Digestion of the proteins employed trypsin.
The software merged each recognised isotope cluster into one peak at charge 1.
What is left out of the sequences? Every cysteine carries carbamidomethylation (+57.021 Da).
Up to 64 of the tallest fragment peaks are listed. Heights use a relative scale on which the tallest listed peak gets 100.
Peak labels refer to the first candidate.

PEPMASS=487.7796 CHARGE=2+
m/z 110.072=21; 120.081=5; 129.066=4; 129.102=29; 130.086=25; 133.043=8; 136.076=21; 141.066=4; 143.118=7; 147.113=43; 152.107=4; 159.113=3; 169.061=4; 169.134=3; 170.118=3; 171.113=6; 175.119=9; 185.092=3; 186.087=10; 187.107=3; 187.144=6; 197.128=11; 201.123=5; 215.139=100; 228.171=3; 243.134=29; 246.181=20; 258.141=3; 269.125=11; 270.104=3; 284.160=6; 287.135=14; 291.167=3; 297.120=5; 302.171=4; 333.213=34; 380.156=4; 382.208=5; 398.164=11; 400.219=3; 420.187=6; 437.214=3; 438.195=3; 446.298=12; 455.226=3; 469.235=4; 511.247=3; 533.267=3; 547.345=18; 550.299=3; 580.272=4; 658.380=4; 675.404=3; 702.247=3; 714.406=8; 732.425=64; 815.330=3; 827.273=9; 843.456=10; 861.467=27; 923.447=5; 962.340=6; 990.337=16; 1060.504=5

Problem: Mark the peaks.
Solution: 147.113 = y1 +K | 246.181 = y2 +V | 333.213 = y3 +S | 446.298 = y4 +L | 547.345 = y5 +T | 675.404 = y6 +Q | 732.425 = y7 +G | 861.467 = y8 +E | 243.134 = b2 +LE | 129.102 = y1-H2O | 130.086 = y1-NH3 | 228.171 = y2-H2O | 658.380 = y6-NH3 | 843.456 = y8-H2O | 511.247 = b5-H2O | 215.139 = a2 | 159.113 = int(SV-CO) | 186.087 = int(GQ) | 187.107 = int(SV) | 201.123 = int(LS) | 269.125 = int(GQT-H2O) | 284.160 = int(TLS-H2O) | 287.135 = int(GQT) | 302.171 = int(TLS) | 400.219 = int(GQTL)

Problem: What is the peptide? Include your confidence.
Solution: LEGQTLSVK
Assignment confidence: secure

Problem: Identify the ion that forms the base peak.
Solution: The m/z 215.139 peak is a2, meaning the first 2 residues (LE), charge 1+, minus CO.

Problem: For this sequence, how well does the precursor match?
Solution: theoretical_mz=487.7795; error=+0.2 ppm.

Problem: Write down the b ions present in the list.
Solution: b2.

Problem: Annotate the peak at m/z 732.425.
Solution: Ion y7 is the peak at m/z 732.425: the last 7 residues (GQTLSVK), charge 1+.